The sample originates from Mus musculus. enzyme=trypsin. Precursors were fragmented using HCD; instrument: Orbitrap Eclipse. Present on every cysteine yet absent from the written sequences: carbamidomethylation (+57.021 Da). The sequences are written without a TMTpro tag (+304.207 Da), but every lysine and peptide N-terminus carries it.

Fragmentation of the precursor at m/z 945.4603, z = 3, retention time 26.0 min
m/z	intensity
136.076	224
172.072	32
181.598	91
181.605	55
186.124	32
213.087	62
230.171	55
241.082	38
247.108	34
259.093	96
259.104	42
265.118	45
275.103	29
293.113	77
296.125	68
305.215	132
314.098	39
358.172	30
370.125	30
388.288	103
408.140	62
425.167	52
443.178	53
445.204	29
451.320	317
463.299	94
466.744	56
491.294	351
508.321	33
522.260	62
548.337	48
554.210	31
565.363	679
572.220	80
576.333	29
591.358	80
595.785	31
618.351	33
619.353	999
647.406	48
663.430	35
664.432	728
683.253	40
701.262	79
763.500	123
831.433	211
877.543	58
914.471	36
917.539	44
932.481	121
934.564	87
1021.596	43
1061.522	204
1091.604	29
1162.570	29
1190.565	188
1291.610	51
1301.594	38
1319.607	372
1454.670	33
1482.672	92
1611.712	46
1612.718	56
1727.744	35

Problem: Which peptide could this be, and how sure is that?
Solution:
#1 WQPDTEEEYEDSSGNVVNK, probability 0.99

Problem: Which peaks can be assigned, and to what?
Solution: 451.320 is y1; 565.363 is y2; 664.432 is y3; 763.500 is y4; 877.543 is y5; 934.564 is y6; 1021.596 is y7; 491.294 is b1; 619.353 is b2; 831.433 is b4; 932.481 is b5; 1061.522 is b6; 1190.565 is b7; 1319.607 is b8; 1482.672 is b9; 1611.712 is b10; 548.337 is y2-NH3; 647.406 is y3-NH3; 917.539 is y6-NH3; 1091.604 is y8-NH3; 914.471 is b5-H2O; 1301.594 is b8-H2O; 463.299 is a1; 591.358 is a2; 1162.570 is a7; 1291.610 is a8; 1454.670 is a9; 172.072 is int(GN); 213.087 is int(PD); 241.082 is int(EE-H2O); 259.093 is int(EE); 259.104 is int(SGN); 265.118 is int(EY-CO); 275.103 is int(EY-H2O); 293.113 is int(EY); 358.172 is int(SGNV); 408.140 is int(YED); 443.178 is int(PDTE); 572.220 is int(PDTEE); 701.262 is int(PDTEEE); 136.076 is Y immonium; 305.215 is cleaved tag; 1612.718 is b10+i

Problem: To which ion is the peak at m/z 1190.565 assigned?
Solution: The peak at m/z 1190.565 is assigned to b7, which represents the first 7 residues (WQPDTEE), charge 1+.

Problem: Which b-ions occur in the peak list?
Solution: b1, b2, b4, b5, b6, b7, b8, b9 and b10.

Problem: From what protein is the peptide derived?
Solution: Splicing factor 3A subunit 3 (Sf3a3, Q9D554), residues 471 to 489.

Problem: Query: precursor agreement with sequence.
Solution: m/z (calc) = 945.4586; error = +1.8 ppm.